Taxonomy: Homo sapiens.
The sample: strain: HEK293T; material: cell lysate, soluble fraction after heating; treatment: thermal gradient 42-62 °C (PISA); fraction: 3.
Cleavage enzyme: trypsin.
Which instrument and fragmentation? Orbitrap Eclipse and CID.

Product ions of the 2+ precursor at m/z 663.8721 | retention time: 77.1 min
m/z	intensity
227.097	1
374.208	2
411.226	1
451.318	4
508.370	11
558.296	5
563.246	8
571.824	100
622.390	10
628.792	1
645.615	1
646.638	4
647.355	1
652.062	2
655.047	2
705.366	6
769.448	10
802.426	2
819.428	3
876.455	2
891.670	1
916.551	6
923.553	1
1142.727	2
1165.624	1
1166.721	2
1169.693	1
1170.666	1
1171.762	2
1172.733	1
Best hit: ALPEFFNGK[TMTpro]
ID confidence: 99%
PTMs: a TMTpro tag on K9
Formula: C57[13C]7H96N12[15N]2O16
Theoretical neutral mass: 1325.7304 Da
Backbone bonds with an ion: 6 of 8
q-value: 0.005
Order taken from the database: A1-L2, P3-E4
Peak identities:
  411.23 b4
  451.32 y1
  558.30 b5
  571.82 y7(2+)
  622.39 y3
  705.37 b6
  769.45 y4
  819.43 b7
  876.46 b8
  916.55 y5